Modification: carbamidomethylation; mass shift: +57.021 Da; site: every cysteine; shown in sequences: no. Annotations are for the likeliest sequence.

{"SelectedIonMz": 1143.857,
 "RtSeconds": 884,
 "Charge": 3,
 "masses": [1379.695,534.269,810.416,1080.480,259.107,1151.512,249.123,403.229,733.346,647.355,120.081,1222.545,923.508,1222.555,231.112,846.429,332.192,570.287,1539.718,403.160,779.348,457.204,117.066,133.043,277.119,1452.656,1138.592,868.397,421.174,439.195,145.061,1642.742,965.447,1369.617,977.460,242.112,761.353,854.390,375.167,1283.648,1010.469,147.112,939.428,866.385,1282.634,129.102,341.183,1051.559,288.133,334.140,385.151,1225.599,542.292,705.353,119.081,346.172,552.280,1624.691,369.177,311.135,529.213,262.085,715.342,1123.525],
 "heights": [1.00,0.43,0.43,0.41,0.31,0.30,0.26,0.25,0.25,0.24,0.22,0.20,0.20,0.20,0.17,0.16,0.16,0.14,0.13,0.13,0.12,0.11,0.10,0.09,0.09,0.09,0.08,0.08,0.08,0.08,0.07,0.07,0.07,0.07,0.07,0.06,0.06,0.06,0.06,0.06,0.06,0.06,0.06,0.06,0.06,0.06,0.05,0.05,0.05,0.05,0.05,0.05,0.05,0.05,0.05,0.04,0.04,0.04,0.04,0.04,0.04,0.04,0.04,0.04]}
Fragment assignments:
- y1+ +K, 147.112
- y3+ +GQ, 332.192
- y4+ +A, 403.229
- y5+ +M, 534.269
- y6+ +I, 647.355
- y7+ +Y, 810.416
- y8+ +L, 923.508
- y9+ +Q, 1051.559
- y10+ +S, 1138.592
- y12+ +GS, 1282.634
- y13+ +P, 1379.695
- y14+ +C, 1539.718
- b2+ +EF, 277.119
- b3+ +G, 334.140
- b4+ +S, 421.174
- y1-H2O+, 129.102
- y14-H2O++, 761.353
- b2-H2O+, 259.107
- b4-H2O+, 403.160
- b16-H2O+, 1624.691
- a2+, 249.123
- int. GS-CO, 117.066
- int. GS, 145.061
- int. GSP, 242.112
- int. TC, 262.085
- int. PDGV, 369.177
- int. HSVD, 439.195
- int. PGSSQ, 457.204
- int. PGSSQL, 570.287
- immonium F, 120.081
- immonium C(cam), 133.043
- y12+ M+1, 1283.648
Proposed peptide: EFGSPDGVCLHSVDAAFTCPGSSQLYIMAGQK
Reliability: 99%
Elemental formula: C148H225N39O49S3 | Calculated mass: 3428.5475 Da | Explained intensity: 62% | Residues the ladder does not order: E1-F2, P5-T18, G21-S22, G30-Q31

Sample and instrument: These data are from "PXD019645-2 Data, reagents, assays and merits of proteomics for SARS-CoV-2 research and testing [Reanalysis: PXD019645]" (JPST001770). Proteins were subjected to digestion with trypsin. Acquired on Orbitrap Fusion Lumos.